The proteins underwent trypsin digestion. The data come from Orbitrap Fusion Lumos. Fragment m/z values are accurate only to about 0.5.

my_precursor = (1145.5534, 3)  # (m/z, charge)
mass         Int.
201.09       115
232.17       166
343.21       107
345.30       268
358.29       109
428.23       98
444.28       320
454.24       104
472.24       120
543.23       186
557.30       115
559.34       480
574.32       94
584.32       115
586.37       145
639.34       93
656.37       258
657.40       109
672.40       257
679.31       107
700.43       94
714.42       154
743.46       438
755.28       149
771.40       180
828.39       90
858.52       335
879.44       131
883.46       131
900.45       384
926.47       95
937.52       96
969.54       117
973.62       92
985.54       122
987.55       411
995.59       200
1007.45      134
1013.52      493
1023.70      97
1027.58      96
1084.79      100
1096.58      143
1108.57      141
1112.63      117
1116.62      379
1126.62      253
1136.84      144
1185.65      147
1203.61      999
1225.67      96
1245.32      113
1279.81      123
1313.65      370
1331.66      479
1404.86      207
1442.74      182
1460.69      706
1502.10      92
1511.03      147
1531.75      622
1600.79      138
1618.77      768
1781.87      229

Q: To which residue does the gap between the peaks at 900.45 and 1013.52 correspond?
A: The two peaks differ by 113.07; this matches leucine or isoleucine (L/I), residue mass 113.08.

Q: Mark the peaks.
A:
y2 +GR: 232.17
y3 +L: 345.30
y4 +V: 444.28
y5 +D: 559.34
y6 +I: 672.40
y7 +A: 743.46
y8 +D: 858.52
y9 +E: 987.55
y10 +E: 1116.62
y11 +S: 1203.61
y12 +Q: 1331.66
y13 +E: 1460.69
y14 +A: 1531.75
y15 +S: 1618.77
y16 +Y: 1781.87
b2 +AE: 201.09
b4 +VQ: 428.23
b5 +D: 543.23
b6 +I: 656.37
b7 +D: 771.40
b8 +E: 900.45
b9 +I: 1013.52
b10 +I: 1126.62
b11 +V: 1225.67
y9-H2O: 969.54
y11-H2O: 1185.65
y12-H2O: 1313.65
y13-H2O: 1442.74
y15-H2O: 1600.79
y21-H2O(2+): 1096.58
b6-NH3: 639.34
b9-H2O: 995.59
b10-H2O: 1108.57
a9: 985.54
b6 M+1: 657.40

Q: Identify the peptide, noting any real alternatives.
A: AEVQDIDEIIVSLGGNYSAEQSEEDAIDVLGR
How sure: 0.99

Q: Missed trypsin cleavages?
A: Count: 0.

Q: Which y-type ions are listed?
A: y2, y3, y4, y5, y6, y7, y8, y9, y10, y11, y12, y13, y14, y15 and y16.

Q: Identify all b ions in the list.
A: b2, b4, b5, b6, b7, b8, b9, b10 and b11.